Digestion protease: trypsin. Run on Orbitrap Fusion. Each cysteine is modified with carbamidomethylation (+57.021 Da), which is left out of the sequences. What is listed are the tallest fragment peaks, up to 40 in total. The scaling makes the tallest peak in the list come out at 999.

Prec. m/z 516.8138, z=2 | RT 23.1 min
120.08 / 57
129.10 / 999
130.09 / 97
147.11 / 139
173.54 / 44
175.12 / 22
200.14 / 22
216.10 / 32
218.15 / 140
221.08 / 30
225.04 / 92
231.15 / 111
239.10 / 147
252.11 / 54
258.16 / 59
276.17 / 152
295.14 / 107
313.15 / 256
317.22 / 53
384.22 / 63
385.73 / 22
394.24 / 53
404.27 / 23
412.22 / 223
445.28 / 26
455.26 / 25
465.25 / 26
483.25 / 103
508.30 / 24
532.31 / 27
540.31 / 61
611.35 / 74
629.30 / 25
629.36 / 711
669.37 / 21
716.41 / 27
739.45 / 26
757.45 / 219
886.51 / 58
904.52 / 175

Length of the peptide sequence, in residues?
The peptide has 9 residues.

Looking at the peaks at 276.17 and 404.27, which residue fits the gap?
Between the peaks lies a gap of 128.10, matching lysine (K), for which the residue mass is 128.09.

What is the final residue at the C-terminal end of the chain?
K, lysine.

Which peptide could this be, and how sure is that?
#1 KFKPSQVAK (99%)

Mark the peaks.
y1: 147.11
y2: 218.15
y3: 317.22
y4: 445.28
y5: 532.31
y6: 629.36
y7: 757.45
y8: 904.52
b2: 276.17
b3: 404.27
b6: 716.41
b8: 886.51
y1-H2O: 129.10
y1-NH3: 130.09
y2-H2O: 200.14
y6-H2O: 611.35
y7-H2O: 739.45
b2-H2O: 258.16
p-NH3++: 508.30
internal SQ: 216.10
internal PSQ-H2O: 295.14
internal PSQ: 313.15
internal PSQV: 412.22
internal PSQVA: 483.25
imm. F: 120.08

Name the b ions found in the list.
b2, b3, b6 and b8.

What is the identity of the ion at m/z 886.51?
m/z: 886.51 | Ion: b8 | Description: the first 8 residues (KFKPSQVA), charge 1+

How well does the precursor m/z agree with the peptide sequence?
The calculated m/z equals 516.8137; accordingly, the error equals +0.3 ppm.

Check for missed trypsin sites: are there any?
Yes, 1; the enzyme did not cut after K1.